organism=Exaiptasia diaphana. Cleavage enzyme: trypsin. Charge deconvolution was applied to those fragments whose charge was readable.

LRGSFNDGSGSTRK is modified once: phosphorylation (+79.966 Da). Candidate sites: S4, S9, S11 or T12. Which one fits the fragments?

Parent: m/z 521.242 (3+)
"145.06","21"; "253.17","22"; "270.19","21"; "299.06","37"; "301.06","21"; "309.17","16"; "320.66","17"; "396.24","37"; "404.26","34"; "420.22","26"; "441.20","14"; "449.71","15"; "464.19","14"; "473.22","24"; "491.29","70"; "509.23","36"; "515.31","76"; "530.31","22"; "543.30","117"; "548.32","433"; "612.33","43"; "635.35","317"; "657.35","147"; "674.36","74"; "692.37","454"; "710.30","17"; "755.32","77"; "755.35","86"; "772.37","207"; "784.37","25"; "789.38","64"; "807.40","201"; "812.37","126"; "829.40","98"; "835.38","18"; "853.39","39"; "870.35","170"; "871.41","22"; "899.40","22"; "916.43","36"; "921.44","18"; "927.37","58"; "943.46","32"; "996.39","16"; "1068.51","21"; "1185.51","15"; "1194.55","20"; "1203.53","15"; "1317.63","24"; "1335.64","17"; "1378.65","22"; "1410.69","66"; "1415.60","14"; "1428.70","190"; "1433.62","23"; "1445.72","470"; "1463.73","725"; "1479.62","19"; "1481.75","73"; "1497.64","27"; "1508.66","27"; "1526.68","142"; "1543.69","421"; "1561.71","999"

A fit to y6+ at 635.35, y7+ at 692.37 and y8+ at 807.40 is obtained with S4 and not with S9. Ion(s) y5+ at 548.32, y6+ at 635.35 and y7+ at 692.37: match for S4, no match for S11. There is a fit between y5+ at 548.32, y6+ at 635.35 and y7+ at 692.37 and S4, and none between y5+ at 548.32, y6+ at 635.35 and y7+ at 692.37 and T12. Result: site S4, LRGS(+79.97)FNDGSGSTRK.

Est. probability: 99%
Peak annotations:
| m/z | ion |
|---|---|
| 145.06 | internal GS |
| 253.17 | b2-NH3+ |
| 270.19 | b2+ |
| 309.17 | y6-H2O++ |
| 396.24 | b4-H3PO4+ |
| 404.26 | y3+ |
| 464.19 | b8++ |
| 491.29 | y4+ |
| 530.31 | y5-H2O+ |
| 543.30 | b5-H3PO4+ |
| 548.32 | y5+ |
| 635.35 | y6+ |
| 657.35 | b6-H3PO4+ |
| 674.36 | y7-H2O+ |
| 692.37 | y7+ |
| 755.32 | b6+ |
| 772.37 | b7-H3PO4+ |
| 789.38 | y8-H2O+ |
| 807.40 | y8+ |
| 829.40 | b8-H3PO4+ |
| 870.35 | b7+ |
| 916.43 | b9-H3PO4+ |
| 921.44 | y9+ |
| 927.37 | b8+ |
| 996.39 | b9-H2O+ |
| 1068.51 | y10+ |
| 1194.55 | y12-H3PO4+ |
| 1317.63 | b13-H3PO4+ |
| 1415.60 | b13+ |
| 1561.71 | parent+ |